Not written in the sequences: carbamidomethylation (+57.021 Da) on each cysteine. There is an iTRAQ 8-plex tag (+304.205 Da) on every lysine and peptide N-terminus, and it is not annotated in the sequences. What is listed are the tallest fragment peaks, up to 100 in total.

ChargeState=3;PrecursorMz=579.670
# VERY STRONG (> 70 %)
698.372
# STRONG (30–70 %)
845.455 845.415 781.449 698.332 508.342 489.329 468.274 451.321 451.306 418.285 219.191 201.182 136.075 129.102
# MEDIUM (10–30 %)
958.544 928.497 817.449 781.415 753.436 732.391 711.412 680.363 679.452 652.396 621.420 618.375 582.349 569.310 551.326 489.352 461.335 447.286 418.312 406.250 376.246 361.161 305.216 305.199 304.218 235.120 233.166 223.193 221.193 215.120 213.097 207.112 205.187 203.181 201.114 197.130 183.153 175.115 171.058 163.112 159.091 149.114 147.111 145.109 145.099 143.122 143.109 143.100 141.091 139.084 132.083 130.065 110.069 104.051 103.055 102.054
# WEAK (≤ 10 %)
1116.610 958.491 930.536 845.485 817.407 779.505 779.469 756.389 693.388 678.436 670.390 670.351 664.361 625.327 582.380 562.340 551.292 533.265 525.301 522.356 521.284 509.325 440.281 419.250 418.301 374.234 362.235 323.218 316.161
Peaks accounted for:
102.05  Imm-E
136.08  Imm-Y
305.22  tag ion
440.28  a1
451.32  y1
468.27  b1
508.34  y2
551.33  b2-H2O
621.42  y3
678.44  y4
680.36  b3-H2O
698.37  b3
779.51  y5
817.45  a4
845.46  b4
930.54  a5
958.54  b5
1116.61  b7
Best candidate: YTEFLTGLGK, probability 0.99
Modifications: only the fixed ones
Monoisotopic mass: 1735.9970 Da
Bond coverage: 8 of 9
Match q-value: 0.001
Taxon: Felis catus
Neutral mass: 1735.988 Da

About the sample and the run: The sample was taken from Felis catus. Sample details: time: 7 days post-infection. The peptides result from digestion with trypsin. Measured on TripleTOF 5600.